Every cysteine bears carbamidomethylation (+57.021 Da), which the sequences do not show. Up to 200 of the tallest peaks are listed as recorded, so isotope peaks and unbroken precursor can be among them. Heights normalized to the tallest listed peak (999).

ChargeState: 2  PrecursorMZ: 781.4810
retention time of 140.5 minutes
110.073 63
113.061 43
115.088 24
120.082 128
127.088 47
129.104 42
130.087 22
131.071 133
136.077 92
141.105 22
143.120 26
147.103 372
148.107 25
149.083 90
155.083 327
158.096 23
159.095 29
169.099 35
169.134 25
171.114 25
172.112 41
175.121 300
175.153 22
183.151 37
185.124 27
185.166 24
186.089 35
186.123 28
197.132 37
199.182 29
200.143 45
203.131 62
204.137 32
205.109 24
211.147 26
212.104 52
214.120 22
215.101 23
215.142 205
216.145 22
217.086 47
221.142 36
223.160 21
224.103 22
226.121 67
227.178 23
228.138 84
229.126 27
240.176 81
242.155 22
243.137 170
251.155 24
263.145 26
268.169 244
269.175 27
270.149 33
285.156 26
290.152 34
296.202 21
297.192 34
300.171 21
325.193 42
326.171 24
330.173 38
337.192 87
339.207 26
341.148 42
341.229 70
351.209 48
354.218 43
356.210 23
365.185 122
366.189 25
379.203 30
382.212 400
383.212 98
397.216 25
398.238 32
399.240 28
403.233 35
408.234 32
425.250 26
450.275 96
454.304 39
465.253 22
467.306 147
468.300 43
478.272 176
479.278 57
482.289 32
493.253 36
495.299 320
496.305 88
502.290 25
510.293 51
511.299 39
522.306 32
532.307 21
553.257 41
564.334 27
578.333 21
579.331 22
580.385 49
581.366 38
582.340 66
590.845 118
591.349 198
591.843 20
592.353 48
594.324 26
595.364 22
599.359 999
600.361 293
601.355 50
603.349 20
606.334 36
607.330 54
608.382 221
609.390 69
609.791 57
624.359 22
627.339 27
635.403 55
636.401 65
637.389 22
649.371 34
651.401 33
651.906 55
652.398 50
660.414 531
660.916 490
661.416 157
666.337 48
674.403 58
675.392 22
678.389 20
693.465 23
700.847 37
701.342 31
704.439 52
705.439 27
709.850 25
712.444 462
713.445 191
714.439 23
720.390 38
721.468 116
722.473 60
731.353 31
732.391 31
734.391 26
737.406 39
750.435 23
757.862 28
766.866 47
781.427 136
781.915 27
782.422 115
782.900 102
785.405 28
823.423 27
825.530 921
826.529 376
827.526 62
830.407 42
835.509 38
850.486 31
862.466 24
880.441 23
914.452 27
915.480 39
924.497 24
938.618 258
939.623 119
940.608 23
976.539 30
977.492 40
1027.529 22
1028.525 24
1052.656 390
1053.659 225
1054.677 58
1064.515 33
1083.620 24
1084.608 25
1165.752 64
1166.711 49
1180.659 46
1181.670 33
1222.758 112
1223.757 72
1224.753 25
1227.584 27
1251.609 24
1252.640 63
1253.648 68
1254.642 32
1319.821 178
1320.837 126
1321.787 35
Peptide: LEPGLNILIPVLDR
Estimated confidence: high
Modifications: none | Cleavages seen: 11 of 13 | Source protein: Stomatin-like protein 2, mitochondrial (STOML2, Q9UJZ1) | Location: 59-72 | Taxon: Homo sapiens | Measured neutral mass: 1560.947 Da | Order not fixed by the main ion series: L1-E2, P10-V11
Peak labels: 127.088 internal-PG-CO; 143.120 internal-GL-CO; 155.083 internal-PG; 158.096 y1-NH3; 169.134 internal-PV-CO; 171.114 internal-GL; 175.121 y1; 183.151 internal-IP-CO; 197.132 internal-PV; 199.182 internal-IL-CO; 200.143 internal-LN-CO; 211.147 internal-IP; 215.142 a2; 216.145 a2 iso1; 227.178 internal-IL; 228.138 internal-LN; 243.137 b2; 268.169 internal-PGL; 269.175 internal-PGL iso1; 290.152 y2; 379.203 b4-H2O; 382.212 internal-PGLN; 383.212 internal-PGLN iso1; 397.216 b4; 403.233 y3; 495.299 internal-PGLNI; 496.305 internal-PGLNI iso1; 510.293 b5; 582.340 y5-NH3; 599.359 y5; 600.361 y5 iso1; 606.334 b6-H2O; 608.382 internal-PGLNIL; 609.390 internal-PGLNIL iso1; 651.401 y12-H2O²⁺; 651.906 y12-NH3²⁺; 660.414 y12²⁺; 660.916 y12²⁺ iso1; 661.416 y12²⁺ iso2; 712.444 y6; 713.445 y6 iso1; 825.530 y7; 826.529 y7 iso1; 827.526 y7 iso2; 938.618 y8; 939.623 y8 iso1; 1052.656 y9; 1053.659 y9 iso1; 1165.752 y10; 1222.758 y11; 1223.757 y11 iso1; 1224.753 y11 iso2; 1319.821 y12

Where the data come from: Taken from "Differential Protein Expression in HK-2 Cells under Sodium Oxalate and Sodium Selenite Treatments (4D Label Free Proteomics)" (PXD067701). The analysed material came from Homo sapiens. Recorded for this sample: strain: HK-2; material: cells. The proteins were cleaved with trypsin. Instrument: Q Exactive (fragmentation by HCD).